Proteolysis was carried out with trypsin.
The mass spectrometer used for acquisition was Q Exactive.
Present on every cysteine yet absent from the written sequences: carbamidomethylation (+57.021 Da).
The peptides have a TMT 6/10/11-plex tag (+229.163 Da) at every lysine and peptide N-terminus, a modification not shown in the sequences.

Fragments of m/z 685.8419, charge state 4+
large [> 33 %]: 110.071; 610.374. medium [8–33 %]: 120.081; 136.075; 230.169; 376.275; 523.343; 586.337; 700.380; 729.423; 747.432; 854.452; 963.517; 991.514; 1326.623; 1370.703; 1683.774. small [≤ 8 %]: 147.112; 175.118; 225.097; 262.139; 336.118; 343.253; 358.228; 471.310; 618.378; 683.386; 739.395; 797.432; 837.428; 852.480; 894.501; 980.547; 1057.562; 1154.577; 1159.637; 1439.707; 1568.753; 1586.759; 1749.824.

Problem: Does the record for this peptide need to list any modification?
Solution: Nope.

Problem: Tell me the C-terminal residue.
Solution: K (lysine).

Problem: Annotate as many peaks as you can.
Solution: 376.275 (y1); 523.343 (y2); 610.374 (y3); 747.432 (y4); 894.501 (y5); 1057.562 (y6); 1586.759 (y11); 1749.824 (y12); 358.228 (b1); 471.310 (b2); 586.337 (b3); 700.380 (b4); 797.432 (b5); 854.452 (b6); 991.514 (b7); 1154.577 (b8); 1326.623 (b10); 1439.707 (b11); 1568.753 (b12); 1683.774 (b13); 729.423 (y4-H2O); 837.428 (b6-NH3); 963.517 (a7); 225.097 (internal HS); 336.118 (internal YGD); 110.071 (H immonium); 120.081 (F immonium); 136.075 (Y immonium); 230.169 (whole tag)

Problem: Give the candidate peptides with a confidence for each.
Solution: QLDNPGHYGDLEDYFHSFK, secure, 99%

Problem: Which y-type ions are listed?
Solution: y1, y2, y3, y4, y5, y6, y11 and y12.

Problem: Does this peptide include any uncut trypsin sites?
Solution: It has none.

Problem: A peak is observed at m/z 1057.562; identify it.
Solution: m/z 1057.562 is y6: the last 6 residues (YFHSFK), charge 1+.